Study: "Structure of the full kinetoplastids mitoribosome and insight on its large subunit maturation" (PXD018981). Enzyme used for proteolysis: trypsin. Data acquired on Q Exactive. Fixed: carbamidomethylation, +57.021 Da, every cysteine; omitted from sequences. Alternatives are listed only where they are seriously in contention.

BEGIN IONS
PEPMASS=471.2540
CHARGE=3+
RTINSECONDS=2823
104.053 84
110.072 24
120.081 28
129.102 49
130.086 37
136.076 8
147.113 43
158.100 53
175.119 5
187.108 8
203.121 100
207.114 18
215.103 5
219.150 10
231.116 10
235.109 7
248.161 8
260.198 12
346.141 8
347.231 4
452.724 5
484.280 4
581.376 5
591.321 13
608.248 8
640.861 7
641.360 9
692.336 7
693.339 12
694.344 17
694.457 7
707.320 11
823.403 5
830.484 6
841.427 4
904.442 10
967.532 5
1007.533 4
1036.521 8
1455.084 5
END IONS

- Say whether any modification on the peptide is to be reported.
  No, nothing to report.

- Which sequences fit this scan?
  MVDVHNRNVSIK
Confidence: 99%
Lower-ranked matches: n/a

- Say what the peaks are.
  147.113,y1
260.198,y2
347.231,y3
830.484,y7
967.532,y8
484.280,y8^2
591.321,y10^2
640.861,y11^2
231.116,b2
346.141,b3
129.102,y1-18
130.086,y1-17
203.121,a2
187.108,int VS
215.103,int VD
104.053,Imm-M
110.072,Imm-H
641.360,y11^2+i

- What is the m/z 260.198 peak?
  m/z 260.198: y2, the last 2 residues (IK), charge 1+.

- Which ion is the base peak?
  The peak at m/z 203.121 is the ion a2, which here means the first 2 residues (MV), charge 1+, minus CO.

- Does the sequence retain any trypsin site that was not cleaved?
  1 altogether: after R7.